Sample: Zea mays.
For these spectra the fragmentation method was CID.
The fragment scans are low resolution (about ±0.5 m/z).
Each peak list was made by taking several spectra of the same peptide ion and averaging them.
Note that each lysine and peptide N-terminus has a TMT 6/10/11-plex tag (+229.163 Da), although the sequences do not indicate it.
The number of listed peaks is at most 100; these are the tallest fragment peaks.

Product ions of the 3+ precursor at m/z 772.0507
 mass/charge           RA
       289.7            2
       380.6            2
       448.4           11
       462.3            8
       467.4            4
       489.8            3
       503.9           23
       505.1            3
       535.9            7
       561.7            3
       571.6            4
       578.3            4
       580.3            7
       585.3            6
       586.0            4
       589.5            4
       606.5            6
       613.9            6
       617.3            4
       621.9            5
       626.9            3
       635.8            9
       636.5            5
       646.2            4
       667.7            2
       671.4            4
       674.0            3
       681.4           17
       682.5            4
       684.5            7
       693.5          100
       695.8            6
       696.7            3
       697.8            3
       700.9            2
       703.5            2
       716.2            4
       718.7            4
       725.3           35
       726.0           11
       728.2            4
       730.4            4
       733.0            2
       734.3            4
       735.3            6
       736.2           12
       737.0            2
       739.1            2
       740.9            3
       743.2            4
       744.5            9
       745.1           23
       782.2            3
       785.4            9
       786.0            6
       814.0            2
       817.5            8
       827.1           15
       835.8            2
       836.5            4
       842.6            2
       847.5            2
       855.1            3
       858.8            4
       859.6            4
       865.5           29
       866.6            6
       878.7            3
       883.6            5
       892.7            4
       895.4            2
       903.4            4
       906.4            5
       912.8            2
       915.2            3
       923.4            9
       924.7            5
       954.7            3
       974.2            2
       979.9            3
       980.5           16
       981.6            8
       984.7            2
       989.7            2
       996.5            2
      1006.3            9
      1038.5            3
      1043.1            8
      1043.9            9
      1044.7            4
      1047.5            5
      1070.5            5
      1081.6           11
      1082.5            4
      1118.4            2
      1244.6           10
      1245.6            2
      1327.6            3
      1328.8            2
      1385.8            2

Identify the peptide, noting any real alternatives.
{"RGYPGYM[Oxidation]YTDLATIYER": "secure"}

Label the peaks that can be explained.
- 580.3: y_4
- 681.4: y_5
- 865.5: y_7
- 980.5: y_8
- 1081.6: y_9
- 1244.6: y_10
- 606.5: b_3
- 703.5: b_4
- 923.4: b_6
- 462.3: b_6^2
- 617.3: b_8^2
- 725.3: b_10^2
- 1006.3: b_15^2
- 735.3: y_6-NH3
- 847.5: y_7-H2O
- 682.5: y_5 13C
- 866.6: y_7 13C
- 981.6: y_8 13C
- 1082.5: y_9 13C
- 1245.6: y_10 13C

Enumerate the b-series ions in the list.
b3, b4, b6, b8, b10 and b15.